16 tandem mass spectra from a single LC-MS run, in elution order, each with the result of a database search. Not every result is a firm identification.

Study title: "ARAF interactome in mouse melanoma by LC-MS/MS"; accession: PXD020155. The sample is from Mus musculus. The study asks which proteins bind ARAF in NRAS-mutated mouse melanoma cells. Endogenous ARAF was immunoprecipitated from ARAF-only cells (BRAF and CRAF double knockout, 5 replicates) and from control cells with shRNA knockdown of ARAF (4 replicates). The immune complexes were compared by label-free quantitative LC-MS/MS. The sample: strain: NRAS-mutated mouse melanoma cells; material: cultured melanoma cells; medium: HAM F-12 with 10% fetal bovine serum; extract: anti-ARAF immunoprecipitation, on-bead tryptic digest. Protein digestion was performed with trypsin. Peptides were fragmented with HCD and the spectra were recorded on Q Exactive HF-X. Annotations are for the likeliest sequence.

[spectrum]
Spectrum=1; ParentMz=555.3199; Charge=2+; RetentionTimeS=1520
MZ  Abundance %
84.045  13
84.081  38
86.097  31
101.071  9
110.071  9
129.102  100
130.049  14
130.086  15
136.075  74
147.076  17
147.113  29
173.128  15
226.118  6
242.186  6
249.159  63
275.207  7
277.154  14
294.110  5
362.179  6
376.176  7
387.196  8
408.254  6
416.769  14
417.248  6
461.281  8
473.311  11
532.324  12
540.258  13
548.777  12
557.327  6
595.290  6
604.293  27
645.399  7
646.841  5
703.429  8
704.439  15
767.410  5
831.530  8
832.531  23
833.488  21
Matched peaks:
mz,ion
147.113,y1
461.281,y4
532.324,y5
645.399,y6
833.488,y8
417.248,y8++
277.154,b2
129.102,y1-H2O
130.086,y1-NH3
249.159,a2
84.081,K-NH3 immonium
86.097,L/I immonium
136.075,Y immonium
Possible identities:
1) IYSTLAGTRK 99%
Monoisotopic mass: 1108.6241 Da | Precursor error: +1.1 ppm | Species: Mus musculus | Order not fixed by the main ion series: I1-Y2, S3-T4, G7-R9

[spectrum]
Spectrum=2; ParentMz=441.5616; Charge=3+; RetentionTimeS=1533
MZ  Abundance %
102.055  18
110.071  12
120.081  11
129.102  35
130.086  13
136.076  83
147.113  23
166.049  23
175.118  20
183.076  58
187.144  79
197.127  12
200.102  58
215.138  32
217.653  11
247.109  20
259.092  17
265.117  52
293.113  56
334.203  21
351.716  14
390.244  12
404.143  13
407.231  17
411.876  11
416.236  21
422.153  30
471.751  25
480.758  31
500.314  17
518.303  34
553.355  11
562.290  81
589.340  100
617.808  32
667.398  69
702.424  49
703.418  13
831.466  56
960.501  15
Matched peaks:
mz,ion
147.113,y1
390.244,y3
518.303,y4
589.340,y5
702.424,y6
351.716,y6++
831.466,y7
416.236,y7++
960.501,y8
480.758,y8++
562.290,y9++
200.102,b2
129.102,y1-H2O
130.086,y1-NH3
407.231,y7-H2O++
471.751,y8-H2O++
617.808,y10-NH3++
183.076,b2-NH3
259.092,int EE
265.117,int YE-CO
293.113,int YE
404.143,int YEE-H2O
422.153,int YEE
102.055,E immonium
136.076,Y immonium
Possible identities:
1) AQYEEIAQRSK 99%
Monoisotopic mass: 1321.6626 Da | Precursor error: +0.3 ppm | Species: Homo sapiens | Order not fixed by the main ion series: A1-Q2, R9-S10

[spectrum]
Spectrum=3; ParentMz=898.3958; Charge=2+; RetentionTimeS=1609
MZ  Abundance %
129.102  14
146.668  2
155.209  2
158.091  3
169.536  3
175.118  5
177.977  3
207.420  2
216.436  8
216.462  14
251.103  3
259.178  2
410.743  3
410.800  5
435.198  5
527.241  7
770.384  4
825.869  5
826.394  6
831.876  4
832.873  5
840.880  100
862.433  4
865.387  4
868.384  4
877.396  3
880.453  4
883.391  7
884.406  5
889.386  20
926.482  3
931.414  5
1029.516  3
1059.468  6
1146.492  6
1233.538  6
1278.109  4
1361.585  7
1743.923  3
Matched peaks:
mz,ion
175.118,y1
931.414,y9
1059.468,y11
1146.492,y12
1233.538,y13
1361.585,y14
840.880,y16++
435.198,b3
865.387,b8
158.091,y1-NH3
831.876,y16-H2O++
251.103,a2
889.386,prec-H2O++
Possible identities:
1) DYRQSSGASSSSFSSSR 90%
Monoisotopic mass: 1794.7769 Da | Precursor error: +0.1 ppm | Species: Mus musculus | Order not fixed by the main ion series: Y2-R3, G7-A8, S9-S16

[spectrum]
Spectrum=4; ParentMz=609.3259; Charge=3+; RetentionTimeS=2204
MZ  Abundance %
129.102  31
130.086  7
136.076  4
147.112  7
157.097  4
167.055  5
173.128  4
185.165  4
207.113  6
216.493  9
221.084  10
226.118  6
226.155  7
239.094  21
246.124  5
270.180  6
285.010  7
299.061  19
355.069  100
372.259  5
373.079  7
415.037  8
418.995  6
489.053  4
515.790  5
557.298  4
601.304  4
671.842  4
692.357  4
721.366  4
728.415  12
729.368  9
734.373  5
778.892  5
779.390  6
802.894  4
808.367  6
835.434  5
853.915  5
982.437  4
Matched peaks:
mz,ion
147.112,y1
372.259,y3
728.415,y6
671.842,y11++
729.368,y12++
778.892,y13++
835.434,y14++
557.298,y14+++
157.097,b2
270.180,b3
130.086,y1-NH3
129.102,a2
779.390,y13++ isotope
Possible identities:
1) GVIVDKDFSHPQMPKK 90%
Monoisotopic mass: 1824.9556 Da | Precursor error: +0.1 ppm | Species: Mus musculus | Order not fixed by the main ion series: G1-V2, K6-H10, P11-M13, P14-K15

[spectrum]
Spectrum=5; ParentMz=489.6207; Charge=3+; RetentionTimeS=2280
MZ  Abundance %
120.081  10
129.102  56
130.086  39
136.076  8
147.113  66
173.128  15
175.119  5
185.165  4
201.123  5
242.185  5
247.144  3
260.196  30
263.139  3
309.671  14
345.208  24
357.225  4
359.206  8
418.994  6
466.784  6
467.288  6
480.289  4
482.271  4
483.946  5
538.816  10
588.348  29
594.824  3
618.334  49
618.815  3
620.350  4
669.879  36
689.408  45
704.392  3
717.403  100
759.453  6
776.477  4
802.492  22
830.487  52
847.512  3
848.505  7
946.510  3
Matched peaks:
mz,ion
175.119,y1
482.271,y7++
538.816,y8++
588.348,y9++
669.879,y10++
946.510,y7-NH3
483.946,prec-NH3+++
136.076,Y immonium
Possible identities:
1) KYVIYIERVQR 90%
Monoisotopic mass: 1465.8405 Da | Precursor error: -0.2 ppm | Order not fixed by the main ion series: Y5-Q10

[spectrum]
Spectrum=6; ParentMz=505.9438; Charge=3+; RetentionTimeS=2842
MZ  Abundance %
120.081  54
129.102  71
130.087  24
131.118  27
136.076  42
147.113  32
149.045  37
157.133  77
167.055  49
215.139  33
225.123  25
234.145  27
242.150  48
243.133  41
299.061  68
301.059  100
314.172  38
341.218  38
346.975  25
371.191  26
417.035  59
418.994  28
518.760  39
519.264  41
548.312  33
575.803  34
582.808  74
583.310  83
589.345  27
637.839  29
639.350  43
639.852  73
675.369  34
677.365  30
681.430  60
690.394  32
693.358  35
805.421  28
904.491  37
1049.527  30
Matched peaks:
mz,ion
147.113,y1
234.145,y2
677.365,y5
805.421,y6
904.491,y7
637.839,y10++
242.150,b2
129.102,y1-H2O
130.087,y1-NH3
693.358,y11-NH3++
225.123,b2-NH3
371.191,int QLE
Possible identities:
1) IQLEQVQEWKSK 99%
Monoisotopic mass: 1514.8093 Da | Precursor error: +0.2 ppm | Species: Mus musculus | Order not fixed by the main ion series: I1-Q2, L3-Q5, E8-K10

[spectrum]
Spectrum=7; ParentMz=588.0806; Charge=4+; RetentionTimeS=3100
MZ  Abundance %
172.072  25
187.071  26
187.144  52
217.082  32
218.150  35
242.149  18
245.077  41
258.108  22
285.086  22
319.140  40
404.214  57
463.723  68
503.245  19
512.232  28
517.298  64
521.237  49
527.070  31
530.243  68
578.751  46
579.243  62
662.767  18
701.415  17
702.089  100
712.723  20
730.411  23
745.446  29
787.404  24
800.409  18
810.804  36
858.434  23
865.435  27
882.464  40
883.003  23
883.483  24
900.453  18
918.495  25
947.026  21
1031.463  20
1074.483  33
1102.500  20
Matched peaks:
mz,ion
883.003,y15++
947.026,y16++
187.144,a2
Possible identities:
1) TLNQQLTNHIRESLPTLRSK 60%
2) something else 40%

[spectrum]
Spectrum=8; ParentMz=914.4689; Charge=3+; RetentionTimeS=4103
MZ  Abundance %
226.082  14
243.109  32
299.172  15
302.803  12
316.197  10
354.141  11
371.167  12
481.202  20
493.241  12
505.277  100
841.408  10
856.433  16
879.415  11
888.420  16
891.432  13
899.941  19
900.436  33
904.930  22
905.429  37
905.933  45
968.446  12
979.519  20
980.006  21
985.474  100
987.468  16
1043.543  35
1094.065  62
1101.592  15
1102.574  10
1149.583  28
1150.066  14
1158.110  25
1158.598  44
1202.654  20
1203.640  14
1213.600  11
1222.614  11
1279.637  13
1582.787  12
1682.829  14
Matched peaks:
mz,ion
505.277,y4
888.420,y8
985.474,y9
493.241,y9++
979.519,y17++
1043.543,y19++
1094.065,y20++
299.172,b3
968.446,y9-NH3
1149.583,y21-NH3++
1213.600,y22-NH3++
1158.598,b22-H2O++
243.109,int NQ
371.167,int NQQ
481.202,int PPNGD
Possible identities:
1) AINQQTGAFVEISRQLPPNGDPNFK 90%
Monoisotopic mass: 2740.3933 Da | Precursor error: -3.1 ppm | Species: Mus musculus | Order not fixed by the main ion series: A1-N3, G7-A8, F9-L16, P18-D21, P22-K25

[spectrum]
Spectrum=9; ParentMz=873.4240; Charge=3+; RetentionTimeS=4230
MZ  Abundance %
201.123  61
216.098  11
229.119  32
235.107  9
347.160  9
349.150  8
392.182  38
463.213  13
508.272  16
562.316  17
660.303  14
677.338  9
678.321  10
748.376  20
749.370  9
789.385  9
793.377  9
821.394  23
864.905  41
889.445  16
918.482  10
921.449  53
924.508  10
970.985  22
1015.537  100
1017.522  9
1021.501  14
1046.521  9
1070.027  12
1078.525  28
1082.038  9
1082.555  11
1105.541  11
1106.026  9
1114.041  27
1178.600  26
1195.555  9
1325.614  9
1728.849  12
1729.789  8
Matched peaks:
mz,ion
562.316,y4
677.338,y5
748.376,y6
918.482,y8
1015.537,y9
508.272,y9++
1178.600,y10
821.394,y15++
864.905,y16++
921.449,y17++
970.985,y18++
1021.501,y19++
1078.525,y20++
1114.041,y21++
229.119,b2
392.182,b3
463.213,b4
789.385,y15-CH4SO++
889.445,y17-CH4SO++
1046.521,y20-CH4SO++
1070.027,y20-NH3++
1105.541,y21-NH3++
660.303,b6-H2O
201.123,a2
216.098,int NT
235.107,int YA
349.150,int YAN
Possible identities:
1) DLYANTVLSGGTTM[Oxidation]YPGIADRMQK 50%
2) DLYANTVLSGGTTM[Oxidation]YPGLADRMQK 50%

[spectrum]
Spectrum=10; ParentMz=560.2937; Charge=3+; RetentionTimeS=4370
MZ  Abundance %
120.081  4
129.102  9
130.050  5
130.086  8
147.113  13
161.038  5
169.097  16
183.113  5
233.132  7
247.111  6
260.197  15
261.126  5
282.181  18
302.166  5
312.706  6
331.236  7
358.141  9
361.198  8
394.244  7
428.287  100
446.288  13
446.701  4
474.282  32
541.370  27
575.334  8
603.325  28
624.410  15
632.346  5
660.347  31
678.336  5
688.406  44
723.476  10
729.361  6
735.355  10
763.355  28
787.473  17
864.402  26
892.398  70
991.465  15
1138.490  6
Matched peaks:
mz,ion
147.113,y1
260.197,y2
331.236,y3
428.287,y4
541.370,y5
688.406,y6
787.473,y7
394.244,y7++
361.198,b3
474.282,b4
603.325,b5
302.166,b5++
660.347,b6
763.355,b7
892.398,b8
446.701,b8++
991.465,b9
129.102,y1-H2O
130.086,y1-NH3
624.410,y6-CH4SO
723.476,y7-CH4SO
446.288,a4
575.334,a5
864.402,a8
161.038,int GC
169.097,int PA
233.132,int M[Oxidation]I-CO
247.111,int VM[Oxidation]
261.126,int M[Oxidation]I
282.181,int IPA
120.081,F immonium
Possible identities:
1) RFGLEGCEVM[Oxidation]IPALK 99%
Monoisotopic mass: 1677.8582 Da | Precursor error: +0.6 ppm | Species: Mus musculus | Order not fixed by the main ion series: R1-G3

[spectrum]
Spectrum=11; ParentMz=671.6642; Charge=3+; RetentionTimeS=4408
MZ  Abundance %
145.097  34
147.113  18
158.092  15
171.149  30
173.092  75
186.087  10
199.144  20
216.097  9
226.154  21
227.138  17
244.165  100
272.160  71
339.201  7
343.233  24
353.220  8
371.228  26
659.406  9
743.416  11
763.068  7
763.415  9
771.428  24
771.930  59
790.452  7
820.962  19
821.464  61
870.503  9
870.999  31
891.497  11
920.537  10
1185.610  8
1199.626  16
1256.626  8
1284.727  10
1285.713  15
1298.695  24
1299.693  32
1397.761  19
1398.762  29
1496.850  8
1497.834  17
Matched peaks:
mz,ion
147.113,y1
659.406,y6
790.452,y7
891.497,y8
1185.610,y10
1256.626,y11
186.087,b2
158.092,a2
Possible identities:
1) NATNVEQAFM[Oxidation]TMAAEIKK 65%
2) NATNVEQSFMTMAAEIKK 25%

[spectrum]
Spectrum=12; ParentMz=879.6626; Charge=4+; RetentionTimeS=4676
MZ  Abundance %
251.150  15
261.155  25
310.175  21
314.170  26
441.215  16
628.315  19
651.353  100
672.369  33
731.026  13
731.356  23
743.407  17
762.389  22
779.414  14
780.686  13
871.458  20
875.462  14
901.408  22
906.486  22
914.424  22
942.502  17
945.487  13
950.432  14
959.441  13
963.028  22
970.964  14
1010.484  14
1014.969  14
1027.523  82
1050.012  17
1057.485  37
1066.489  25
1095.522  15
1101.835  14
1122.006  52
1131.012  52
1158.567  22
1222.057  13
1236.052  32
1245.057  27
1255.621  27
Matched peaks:
mz,ion
310.175,y2
441.215,y3
651.353,y5
779.414,y6
1027.523,y8
1158.567,y9
1255.621,y10
628.315,y10++
314.170,b3
1066.489,b18++
1131.012,b19++
1245.057,b21++
762.389,y6-NH3
1057.485,b18-H2O++
1122.006,b19-H2O++
1236.052,b21-H2O++
Possible identities:
1) DVVVDLVCYRRNGHNEM[Oxidation]DEPMFTQPLMYK 90%
Monoisotopic mass: 3514.6142 Da | Precursor error: +2.0 ppm | Species: Mus musculus | Order not fixed by the main ion series: D1-V3, V4-D18, F22-T23, P25-L26, Y28-K29

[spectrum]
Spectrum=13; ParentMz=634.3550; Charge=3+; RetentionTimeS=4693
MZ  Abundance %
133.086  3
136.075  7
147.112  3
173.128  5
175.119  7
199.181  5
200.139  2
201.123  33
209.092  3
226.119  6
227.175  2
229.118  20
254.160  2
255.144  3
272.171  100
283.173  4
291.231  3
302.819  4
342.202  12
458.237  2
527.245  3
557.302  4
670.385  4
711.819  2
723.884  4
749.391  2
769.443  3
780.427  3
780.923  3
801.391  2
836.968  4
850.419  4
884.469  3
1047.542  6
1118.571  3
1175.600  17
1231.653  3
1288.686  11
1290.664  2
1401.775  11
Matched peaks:
mz,ion
175.119,y1
272.171,y2
458.237,y4
557.302,y5
670.385,y6
723.884,y12++
780.427,y13++
836.968,y14++
229.118,b2
342.202,b3
1118.571,b9
1231.653,b10
254.160,y2-H2O
255.144,y2-NH3
201.123,a2
199.181,int IL-CO
227.175,int IL
136.075,Y immonium
780.923,y13++ isotope
Possible identities:
1) DILIQYDRTLLVADPR 99%
Monoisotopic mass: 1900.0418 Da | Precursor error: +0.7 ppm | Species: Mus musculus | Order not fixed by the main ion series: D1-I2, Q5-T9, A13-D14

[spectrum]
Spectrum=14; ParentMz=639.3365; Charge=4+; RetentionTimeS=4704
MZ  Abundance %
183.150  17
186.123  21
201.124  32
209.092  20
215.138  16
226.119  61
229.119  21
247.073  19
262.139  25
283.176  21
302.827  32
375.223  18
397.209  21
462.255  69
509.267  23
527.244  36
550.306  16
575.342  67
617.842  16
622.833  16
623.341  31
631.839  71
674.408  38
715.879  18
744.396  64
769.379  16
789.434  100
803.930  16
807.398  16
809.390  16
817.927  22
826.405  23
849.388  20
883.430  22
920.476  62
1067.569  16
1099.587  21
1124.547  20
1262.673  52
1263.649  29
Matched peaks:
mz,ion
262.139,y2
375.223,y3
462.255,y4
575.342,y5
674.408,y6
789.434,y7
920.476,y8
229.119,b2
550.306,b10++
1262.673,b11
631.839,b11++
715.879,b13++
744.396,b14++
817.927,b15++
397.209,b4-NH3
622.833,b11-H2O++
201.124,a2
186.123,int GK
215.138,int IT
226.119,int PAG
247.073,int MD
Possible identities:
1) IDGKVRTDITYPAGFMDVISIDK 99%
Monoisotopic mass: 2553.3149 Da | Precursor error: +0.8 ppm | Species: Mus musculus | Order not fixed by the main ion series: I1-D2, G3-T10, P12-A13, D22-K23

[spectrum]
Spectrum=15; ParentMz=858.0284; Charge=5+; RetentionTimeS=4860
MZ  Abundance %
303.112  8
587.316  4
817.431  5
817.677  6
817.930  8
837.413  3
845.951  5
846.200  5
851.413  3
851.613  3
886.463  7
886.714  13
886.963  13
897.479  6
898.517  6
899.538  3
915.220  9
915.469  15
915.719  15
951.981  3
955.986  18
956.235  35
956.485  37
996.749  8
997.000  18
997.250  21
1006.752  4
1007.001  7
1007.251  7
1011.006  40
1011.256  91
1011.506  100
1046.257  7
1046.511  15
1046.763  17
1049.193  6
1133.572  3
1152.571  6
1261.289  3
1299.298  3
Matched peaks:
mz,ion
587.316,y6
897.479,y10
837.413,y16++
303.112,b3
1152.571,y22-NH3++
Possible identities:
1) NMGYYDYISPRFMTLLGHSRPIWYVGRDPAAAPATGNK 60%
2) something else 40%

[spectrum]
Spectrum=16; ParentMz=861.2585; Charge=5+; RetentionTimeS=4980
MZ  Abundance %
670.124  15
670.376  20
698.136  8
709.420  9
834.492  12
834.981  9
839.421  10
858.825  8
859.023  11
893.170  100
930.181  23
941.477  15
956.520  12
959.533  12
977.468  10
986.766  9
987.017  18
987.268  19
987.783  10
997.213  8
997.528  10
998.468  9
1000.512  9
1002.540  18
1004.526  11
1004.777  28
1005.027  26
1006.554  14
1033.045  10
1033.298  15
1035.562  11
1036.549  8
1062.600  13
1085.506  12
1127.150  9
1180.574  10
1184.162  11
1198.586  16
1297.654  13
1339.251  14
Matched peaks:
mz,ion
709.420,y12++
834.492,y14++
956.520,y16++
1062.600,y18++
1184.162,y20++
1339.251,y23++
893.170,y23+++
959.533,y25+++
1002.540,y26+++
1035.562,y27+++
998.468,b10
1085.506,b11
1198.586,b12
1297.654,b13
997.528,y17-NH3++
1180.574,b12-H2O
Possible identities:
1) SSLATMAHAQSLVEAQPNVDKLVEDHLAVQSLIRAYQIR 90%
Monoisotopic mass: 4301.2590 Da | Precursor error: -0.7 ppm | Species: Mus musculus | Order not fixed by the main ion series: S1-Q10, A15-Q16, P17-V19, D20-K21, L22-V23, E24-D25, H26-L27, A28-R39